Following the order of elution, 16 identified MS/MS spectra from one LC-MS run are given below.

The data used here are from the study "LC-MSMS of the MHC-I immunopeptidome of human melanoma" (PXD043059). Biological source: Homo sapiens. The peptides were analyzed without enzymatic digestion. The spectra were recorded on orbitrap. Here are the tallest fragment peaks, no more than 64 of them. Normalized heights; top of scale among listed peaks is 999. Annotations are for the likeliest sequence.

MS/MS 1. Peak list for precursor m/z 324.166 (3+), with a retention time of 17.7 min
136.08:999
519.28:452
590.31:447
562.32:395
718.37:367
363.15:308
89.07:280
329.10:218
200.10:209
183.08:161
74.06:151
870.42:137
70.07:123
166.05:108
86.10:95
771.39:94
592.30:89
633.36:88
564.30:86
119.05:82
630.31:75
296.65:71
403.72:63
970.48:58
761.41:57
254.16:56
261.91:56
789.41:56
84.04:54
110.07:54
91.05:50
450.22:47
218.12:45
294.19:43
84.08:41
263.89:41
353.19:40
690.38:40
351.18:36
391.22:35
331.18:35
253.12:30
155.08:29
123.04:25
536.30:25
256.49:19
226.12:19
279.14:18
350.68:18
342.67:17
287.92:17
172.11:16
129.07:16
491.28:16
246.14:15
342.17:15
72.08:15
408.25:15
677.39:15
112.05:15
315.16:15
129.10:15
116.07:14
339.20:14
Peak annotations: 136.08 is imm(Y); 519.28 is int QPRH; 590.31 is b5; 562.32 is a5; 718.37 is b7; 200.10 is b2; 183.08 is b2-17; 70.07 is imm(P); 771.39 is y7; 970.48 is parent; 761.41 is a8; 254.16 is int PR; 789.41 is b8; 84.04 is imm(Q-17); 110.07 is imm(H); 450.22 is y8(2+); 690.38 is a7; 351.18 is b7-17(2+); 391.22 is int PRH; 331.18 is b6(2+); 253.12 is y2; 226.12 is int QP; 350.68 is b7-18(2+); 172.11 is a2; 129.07 is int AG
Proposed peptide: AQPRHAGAY
P(correct): 0.98
Lower-ranked matches: -

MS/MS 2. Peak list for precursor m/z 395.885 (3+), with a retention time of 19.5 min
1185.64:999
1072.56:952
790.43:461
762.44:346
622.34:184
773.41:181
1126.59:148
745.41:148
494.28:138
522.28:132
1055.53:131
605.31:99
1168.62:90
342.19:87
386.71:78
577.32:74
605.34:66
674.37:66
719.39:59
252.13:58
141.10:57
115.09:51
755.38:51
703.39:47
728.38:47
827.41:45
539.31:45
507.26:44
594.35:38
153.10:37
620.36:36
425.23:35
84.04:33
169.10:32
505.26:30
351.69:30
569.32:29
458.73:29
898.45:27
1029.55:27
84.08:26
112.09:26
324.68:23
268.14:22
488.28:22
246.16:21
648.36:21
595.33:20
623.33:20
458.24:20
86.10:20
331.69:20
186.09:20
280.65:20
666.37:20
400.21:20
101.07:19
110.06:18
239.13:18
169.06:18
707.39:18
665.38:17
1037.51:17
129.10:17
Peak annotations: 1185.64 is parent; 827.41 is b6; 84.04 is imm(E-18); 898.45 is b7; 1029.55 is y8; 112.09 is imm(R-17); 268.14 is b2-17; 488.28 is y4; 86.10 is imm(L/I); 101.07 is imm(Q); 1037.51 is b8-17
Proposed peptide: RQREQEARL
P(correct): 0.90
Lower-ranked matches: -

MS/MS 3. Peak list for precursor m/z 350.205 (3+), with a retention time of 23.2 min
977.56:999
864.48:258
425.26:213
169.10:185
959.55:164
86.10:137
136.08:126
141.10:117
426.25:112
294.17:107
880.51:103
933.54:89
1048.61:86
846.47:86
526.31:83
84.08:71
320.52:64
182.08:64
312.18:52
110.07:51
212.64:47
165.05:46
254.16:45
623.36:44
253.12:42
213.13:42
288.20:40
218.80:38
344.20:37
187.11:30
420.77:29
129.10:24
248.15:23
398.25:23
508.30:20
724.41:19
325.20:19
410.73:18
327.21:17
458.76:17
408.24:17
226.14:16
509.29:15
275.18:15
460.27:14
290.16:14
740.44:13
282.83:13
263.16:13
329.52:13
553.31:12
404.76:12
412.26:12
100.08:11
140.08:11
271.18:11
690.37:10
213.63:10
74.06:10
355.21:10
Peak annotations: 977.56 is y8; 425.26 is y3; 169.10 is b2; 959.55 is y8-18; 86.10 is imm(L/I); 141.10 is a2; 426.25 is b4; 880.51 is y7; 1048.61 is parent; 526.31 is y4; 312.18 is y5(2+); 110.07 is imm(H); 623.36 is y5; 213.13 is y3(2+); 288.20 is y2; 344.20 is parent-18(3+); 398.25 is a4; 508.30 is y4-18; 724.41 is y6; 325.20 is b3; 408.24 is b4-18; 509.29 is y4-17; 553.31 is int PRTPT; 271.18 is y2-17; 213.63 is b4(2+); 74.06 is imm(T); 355.21 is int PRT
Proposed peptide: APRTPTHRL
P(correct): 0.99
Lower-ranked matches: -

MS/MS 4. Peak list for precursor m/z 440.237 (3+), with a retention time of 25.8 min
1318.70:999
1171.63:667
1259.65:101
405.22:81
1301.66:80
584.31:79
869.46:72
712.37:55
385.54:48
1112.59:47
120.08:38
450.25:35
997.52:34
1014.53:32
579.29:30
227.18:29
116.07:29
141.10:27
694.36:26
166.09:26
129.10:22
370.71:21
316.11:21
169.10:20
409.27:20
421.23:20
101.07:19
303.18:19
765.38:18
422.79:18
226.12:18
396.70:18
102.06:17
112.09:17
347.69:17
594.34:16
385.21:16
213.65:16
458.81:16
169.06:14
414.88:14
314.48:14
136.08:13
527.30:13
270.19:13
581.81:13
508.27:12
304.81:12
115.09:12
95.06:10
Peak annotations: 1318.70 is parent; 869.46 is b7; 120.08 is imm(F); 450.25 is y3; 997.52 is b8; 579.29 is y4; 166.09 is y1; 370.71 is b6(2+); 409.27 is b3-17; 101.07 is imm(Q); 102.06 is imm(E); 112.09 is imm(R-17); 594.34 is b5-17; 213.65 is b3(2+); 270.19 is b2; 581.81 is y9(2+)
Proposed peptide: RIRQGEEQRF
P(correct): 0.90
Lower-ranked matches: -

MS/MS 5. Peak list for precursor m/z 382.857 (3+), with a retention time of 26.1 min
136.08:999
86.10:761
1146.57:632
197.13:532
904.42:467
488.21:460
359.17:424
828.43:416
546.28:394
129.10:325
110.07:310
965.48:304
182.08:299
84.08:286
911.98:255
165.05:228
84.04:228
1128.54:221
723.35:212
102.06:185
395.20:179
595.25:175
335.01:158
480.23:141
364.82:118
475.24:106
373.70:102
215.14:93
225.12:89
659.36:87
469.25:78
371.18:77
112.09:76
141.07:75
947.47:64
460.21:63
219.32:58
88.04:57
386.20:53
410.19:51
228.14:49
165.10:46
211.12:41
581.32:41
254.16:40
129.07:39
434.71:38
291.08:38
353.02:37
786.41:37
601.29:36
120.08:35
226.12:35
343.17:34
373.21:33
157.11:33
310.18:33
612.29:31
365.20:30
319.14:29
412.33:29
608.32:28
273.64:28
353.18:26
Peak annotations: 136.08 is imm(Y); 86.10 is imm(L/I); 1146.57 is parent; 488.21 is b4; 359.17 is b3; 828.43 is b7; 546.28 is y4; 110.07 is imm(H); 965.48 is b8; 182.08 is y1; 84.04 is imm(E-18); 102.06 is imm(E); 475.24 is y3; 659.36 is y5; 112.09 is imm(R-17); 947.47 is b8-18; 460.21 is a4; 88.04 is imm(D); 228.14 is int AR; 601.29 is b5; 365.20 is int ARH; 319.14 is y2; 273.64 is y4(2+)
Proposed peptide: RSDELARHY
P(correct): 0.90
Lower-ranked matches: -

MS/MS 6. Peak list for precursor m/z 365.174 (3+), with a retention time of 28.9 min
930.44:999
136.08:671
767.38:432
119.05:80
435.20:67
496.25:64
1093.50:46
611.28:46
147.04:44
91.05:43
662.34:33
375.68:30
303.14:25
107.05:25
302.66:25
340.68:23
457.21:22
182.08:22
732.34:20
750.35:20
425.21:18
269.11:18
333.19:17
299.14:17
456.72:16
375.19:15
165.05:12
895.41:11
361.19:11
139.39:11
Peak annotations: 930.44 is y7; 136.08 is imm(Y); 767.38 is y6; 435.20 is int YRD; 496.25 is y4; 1093.50 is parent; 611.28 is y5; 375.68 is y6-17(2+); 457.21 is y7-17(2+); 182.08 is y1; 750.35 is y6-17; 425.21 is y3; 269.11 is y2; 299.14 is a2; 456.72 is b7(2+); 375.19 is y6-18(2+)
Proposed peptide: YYRDARSY
P(correct): 0.99
Lower-ranked matches: -

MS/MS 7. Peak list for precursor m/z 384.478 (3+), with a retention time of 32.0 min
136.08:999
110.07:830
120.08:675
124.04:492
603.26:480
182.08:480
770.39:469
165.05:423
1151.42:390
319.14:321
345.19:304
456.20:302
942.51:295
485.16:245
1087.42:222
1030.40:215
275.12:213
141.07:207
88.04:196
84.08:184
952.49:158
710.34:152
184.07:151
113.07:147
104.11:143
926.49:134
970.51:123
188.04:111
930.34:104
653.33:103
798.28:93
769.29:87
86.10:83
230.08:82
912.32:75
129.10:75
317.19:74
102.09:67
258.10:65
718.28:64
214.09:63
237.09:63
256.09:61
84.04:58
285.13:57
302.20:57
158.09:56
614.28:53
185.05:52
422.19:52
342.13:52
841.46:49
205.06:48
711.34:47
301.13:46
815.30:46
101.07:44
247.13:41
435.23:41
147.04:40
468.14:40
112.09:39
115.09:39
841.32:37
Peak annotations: 136.08 is imm(Y); 110.07 is imm(H); 120.08 is imm(F); 603.26 is y4; 182.08 is y1; 1151.42 is parent; 319.14 is y2; 456.20 is y3; 485.16 is b5-64; 1030.40 is y8-64; 141.07 is b2-64; 88.04 is imm(D); 930.34 is y7-17; 769.29 is b7-64; 718.28 is y5; 256.09 is b3-64; 422.19 is int FHH; 205.06 is b2; 301.13 is y2-18; 815.30 is y6-17
Proposed peptide: GM[+15.9949]DNDFHHY
P(correct): 0.99
Lower-ranked matches: -
Probably mixed in: RTSPGDRVTY, charge 3, m/z 384.53; its peaks: 345.19 is b3; 614.28 is b6; 653.33 is y5; 710.34 is y6; 770.39 is b7; 970.51 is b9

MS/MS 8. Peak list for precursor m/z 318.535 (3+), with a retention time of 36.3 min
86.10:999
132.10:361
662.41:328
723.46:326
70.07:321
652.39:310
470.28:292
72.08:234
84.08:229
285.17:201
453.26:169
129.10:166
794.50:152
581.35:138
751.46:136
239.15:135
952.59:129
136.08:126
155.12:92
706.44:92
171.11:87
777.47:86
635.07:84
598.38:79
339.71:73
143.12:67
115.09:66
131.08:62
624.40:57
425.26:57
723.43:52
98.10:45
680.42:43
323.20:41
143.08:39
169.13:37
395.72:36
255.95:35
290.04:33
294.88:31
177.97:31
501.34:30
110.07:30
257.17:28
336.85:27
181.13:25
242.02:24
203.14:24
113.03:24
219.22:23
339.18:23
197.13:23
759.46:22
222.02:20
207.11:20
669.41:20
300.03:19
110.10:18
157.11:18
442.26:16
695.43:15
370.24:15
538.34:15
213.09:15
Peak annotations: 86.10 is imm(L/I); 132.10 is y1; 662.41 is b6-18; 723.46 is a7; 70.07 is imm(P); 72.08 is imm(V); 84.08 is imm(K-17); 285.17 is b2; 453.26 is b4; 581.35 is b5; 751.46 is b7; 171.11 is int VA; 143.12 is int VA-28; 115.09 is int AA-28; 425.26 is a4; 680.42 is b6; 143.08 is int AA; 501.34 is y5; 257.17 is a2; 203.14 is y2; 370.24 is int AKVA
Proposed peptide: RQPAKVAAL
P(correct): 0.99
Lower-ranked matches: -

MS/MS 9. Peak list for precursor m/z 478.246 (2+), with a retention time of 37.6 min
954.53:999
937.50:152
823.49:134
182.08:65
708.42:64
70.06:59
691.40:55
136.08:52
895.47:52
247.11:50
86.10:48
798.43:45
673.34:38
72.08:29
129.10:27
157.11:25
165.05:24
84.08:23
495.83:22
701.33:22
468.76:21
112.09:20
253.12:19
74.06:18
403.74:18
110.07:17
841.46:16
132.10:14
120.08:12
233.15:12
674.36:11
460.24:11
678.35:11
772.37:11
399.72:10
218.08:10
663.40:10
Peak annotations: 136.08 is imm(Y); 86.10 is imm(L/I); 112.09 is imm(R-17); 74.06 is imm(T); 132.10 is y1; 233.15 is y2
Proposed peptide: RYSNTTTL
P(correct): 0.85
Lower-ranked matches: -

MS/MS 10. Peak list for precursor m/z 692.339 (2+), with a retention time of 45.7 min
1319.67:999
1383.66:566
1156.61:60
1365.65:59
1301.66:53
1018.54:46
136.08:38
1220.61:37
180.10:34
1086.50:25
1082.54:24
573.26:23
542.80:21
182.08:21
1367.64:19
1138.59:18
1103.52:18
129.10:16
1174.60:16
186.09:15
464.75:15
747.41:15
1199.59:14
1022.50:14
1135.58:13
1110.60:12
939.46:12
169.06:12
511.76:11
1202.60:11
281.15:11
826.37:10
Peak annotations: 1383.66 is parent; 1018.54 is y8-64; 136.08 is imm(Y); 1220.61 is y10-64; 1086.50 is b9-17; 1082.54 is y8; 573.26 is b5; 182.08 is y1; 1138.59 is b10-64; 1103.52 is b9; 1174.60 is a10; 747.41 is y6-64; 939.46 is b8-17; 1202.60 is b10; 281.15 is y2; 826.37 is b7-17
Proposed peptide: VSDRDRNLM[+15.9949]VY
P(correct): 0.90
Lower-ranked matches: -

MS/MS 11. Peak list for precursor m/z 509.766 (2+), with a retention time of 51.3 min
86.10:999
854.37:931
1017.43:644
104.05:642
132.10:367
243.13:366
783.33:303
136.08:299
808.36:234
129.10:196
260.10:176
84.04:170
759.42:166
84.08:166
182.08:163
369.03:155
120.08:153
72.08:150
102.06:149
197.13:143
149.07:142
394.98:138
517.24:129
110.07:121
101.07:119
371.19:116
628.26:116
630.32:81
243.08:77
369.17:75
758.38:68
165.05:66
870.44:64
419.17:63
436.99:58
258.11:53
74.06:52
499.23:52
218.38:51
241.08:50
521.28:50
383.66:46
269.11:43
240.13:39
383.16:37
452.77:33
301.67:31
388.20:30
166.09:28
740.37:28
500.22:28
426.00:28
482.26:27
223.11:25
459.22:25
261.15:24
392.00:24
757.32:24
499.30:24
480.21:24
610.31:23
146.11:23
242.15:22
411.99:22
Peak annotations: 86.10 is imm(L/I); 104.05 is imm(M); 132.10 is y1; 243.13 is y2-18; 260.10 is b2; 84.04 is imm(E-18); 759.42 is y6; 84.08 is imm(K-17); 102.06 is imm(E); 517.24 is b4; 101.07 is imm(Q); 371.19 is y3-18; 630.32 is b5; 243.08 is b2-17; 758.38 is b6; 870.44 is y7-17; 499.23 is b4-18; 388.20 is b3; 740.37 is b6-18; 500.22 is b4-17; 261.15 is y2
Proposed peptide: MQKEIQEL
P(correct): 0.99
Lower-ranked matches: -

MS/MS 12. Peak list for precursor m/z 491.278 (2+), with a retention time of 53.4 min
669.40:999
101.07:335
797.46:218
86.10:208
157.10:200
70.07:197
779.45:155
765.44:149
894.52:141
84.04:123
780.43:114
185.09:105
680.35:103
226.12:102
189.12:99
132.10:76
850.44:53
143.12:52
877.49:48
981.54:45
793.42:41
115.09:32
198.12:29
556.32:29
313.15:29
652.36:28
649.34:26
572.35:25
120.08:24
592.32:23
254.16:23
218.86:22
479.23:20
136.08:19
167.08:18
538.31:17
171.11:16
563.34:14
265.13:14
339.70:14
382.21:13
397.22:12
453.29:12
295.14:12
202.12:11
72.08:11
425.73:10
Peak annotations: 669.40 is y6; 101.07 is imm(Q); 797.46 is y7; 86.10 is imm(L/I); 157.10 is a2; 70.07 is imm(P); 765.44 is a7; 894.52 is y8; 84.04 is imm(Q-17); 780.43 is y7-17; 185.09 is b2; 680.35 is b6; 226.12 is int PQ; 189.12 is y2; 132.10 is y1; 850.44 is b8; 877.49 is y8-17; 793.42 is b7; 198.12 is int PQ-28; 313.15 is b3; 572.35 is y5; 254.16 is int PR; 167.08 is b2-18; 538.31 is int PRNIG; 171.11 is y2-18; 397.22 is b7(2+); 295.14 is b3-18; 425.73 is b8(2+)
Proposed peptide: SPQPRNIGL
P(correct): 0.99
Lower-ranked matches: -

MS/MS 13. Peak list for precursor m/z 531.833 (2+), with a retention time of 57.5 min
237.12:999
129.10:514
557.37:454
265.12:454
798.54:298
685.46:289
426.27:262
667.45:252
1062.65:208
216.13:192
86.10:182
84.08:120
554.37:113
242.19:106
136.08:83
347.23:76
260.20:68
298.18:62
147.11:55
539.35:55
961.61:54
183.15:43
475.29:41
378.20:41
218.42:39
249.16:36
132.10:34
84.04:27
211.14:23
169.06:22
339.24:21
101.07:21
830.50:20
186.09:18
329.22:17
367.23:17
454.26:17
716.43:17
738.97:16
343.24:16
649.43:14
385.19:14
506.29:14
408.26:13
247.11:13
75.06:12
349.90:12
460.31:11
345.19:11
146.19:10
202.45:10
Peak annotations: 237.12 is a2; 557.37 is y5; 265.12 is b2; 798.54 is y7; 685.46 is y6; 426.27 is int KPIS; 667.45 is y6-18; 1062.65 is parent; 216.13 is int SK; 86.10 is imm(L/I); 84.08 is imm(K-17); 242.19 is y2-18; 136.08 is imm(Y); 347.23 is y3; 260.20 is y2; 298.18 is int PIS; 539.35 is y5-18; 961.61 is y8; 183.15 is int PI-28; 378.20 is b3; 132.10 is y1; 211.14 is int PI; 339.24 is int IKP; 329.22 is y3-18; 716.43 is b6; 343.24 is y6(2+); 506.29 is b4; 247.11 is b2-18; 460.31 is y4
Proposed peptide: TYIKPISKL
P(correct): 0.99
Lower-ranked matches: -

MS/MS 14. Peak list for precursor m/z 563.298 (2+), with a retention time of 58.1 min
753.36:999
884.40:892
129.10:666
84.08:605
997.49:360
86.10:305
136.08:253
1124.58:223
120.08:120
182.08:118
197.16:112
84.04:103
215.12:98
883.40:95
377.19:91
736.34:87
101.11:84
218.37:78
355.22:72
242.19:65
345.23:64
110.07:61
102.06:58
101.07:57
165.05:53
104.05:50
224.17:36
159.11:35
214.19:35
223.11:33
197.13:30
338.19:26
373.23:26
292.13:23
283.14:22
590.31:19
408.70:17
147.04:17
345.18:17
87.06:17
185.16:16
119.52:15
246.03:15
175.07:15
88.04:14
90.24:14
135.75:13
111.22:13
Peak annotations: 753.36 is y6; 884.40 is y7; 84.08 is imm(K-17); 997.49 is y8; 86.10 is imm(L/I); 136.08 is imm(Y); 120.08 is imm(F); 182.08 is y1; 377.19 is y6(2+); 736.34 is y6-17; 101.11 is a1; 355.22 is b3-18; 242.19 is b2; 345.23 is a3; 104.05 is imm(M); 224.17 is b2-18; 214.19 is a2; 373.23 is b3; 87.06 is imm(N)
Proposed peptide: KIMPNFRGY
P(correct): 0.98
Lower-ranked matches: -

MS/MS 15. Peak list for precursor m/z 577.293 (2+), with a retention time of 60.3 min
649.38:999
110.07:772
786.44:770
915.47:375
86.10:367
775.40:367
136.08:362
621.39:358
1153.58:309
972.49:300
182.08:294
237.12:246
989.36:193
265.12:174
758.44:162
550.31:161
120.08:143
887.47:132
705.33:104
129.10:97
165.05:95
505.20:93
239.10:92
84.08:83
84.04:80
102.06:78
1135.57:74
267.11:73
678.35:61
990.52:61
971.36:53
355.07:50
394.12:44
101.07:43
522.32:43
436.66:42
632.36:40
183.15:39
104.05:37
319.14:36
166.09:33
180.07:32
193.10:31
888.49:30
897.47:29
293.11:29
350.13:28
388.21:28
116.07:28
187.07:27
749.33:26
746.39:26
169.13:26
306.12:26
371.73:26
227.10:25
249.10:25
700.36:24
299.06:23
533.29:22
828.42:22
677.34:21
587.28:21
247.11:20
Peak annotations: 649.38 is b5; 110.07 is imm(H); 786.44 is b6; 915.47 is b7; 136.08 is imm(Y); 621.39 is a5; 1153.58 is parent; 182.08 is y1; 758.44 is a6; 550.31 is b4; 120.08 is imm(F); 505.20 is y4; 239.10 is y2; 84.04 is imm(E-18); 102.06 is imm(E); 267.11 is int HE; 522.32 is a4; 632.36 is b5-17; 897.47 is b7-18; 350.13 is y3-18; 187.07 is int EG; 249.10 is int HE-18; 533.29 is b4-17
Proposed peptide: RVFFVHEGY
P(correct): 0.99
Lower-ranked matches: -

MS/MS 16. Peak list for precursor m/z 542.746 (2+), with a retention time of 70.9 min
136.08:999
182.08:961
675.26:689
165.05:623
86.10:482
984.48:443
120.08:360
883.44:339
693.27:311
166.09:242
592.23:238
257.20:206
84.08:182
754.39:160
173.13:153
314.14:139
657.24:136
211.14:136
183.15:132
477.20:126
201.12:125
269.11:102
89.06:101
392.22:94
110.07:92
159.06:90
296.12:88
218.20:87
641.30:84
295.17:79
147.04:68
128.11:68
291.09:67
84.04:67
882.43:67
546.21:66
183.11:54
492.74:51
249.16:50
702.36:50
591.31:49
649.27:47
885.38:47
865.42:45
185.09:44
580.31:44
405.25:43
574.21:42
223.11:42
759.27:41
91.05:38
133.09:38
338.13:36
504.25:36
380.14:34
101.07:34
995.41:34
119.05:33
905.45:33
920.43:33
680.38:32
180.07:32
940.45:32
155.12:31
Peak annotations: 136.08 is imm(Y); 182.08 is y1; 675.26 is b6-18; 86.10 is imm(L/I); 693.27 is b6; 592.23 is b5; 314.14 is b3; 211.14 is int PL; 183.15 is int PL-28; 477.20 is b4; 392.22 is y3; 296.12 is b3-18; 295.17 is y2; 84.04 is imm(E-18); 185.09 is b2; 574.21 is b5-18; 380.14 is int SEY
Proposed peptide: PSEYDTPLY
P(correct): 0.99
Lower-ranked matches: -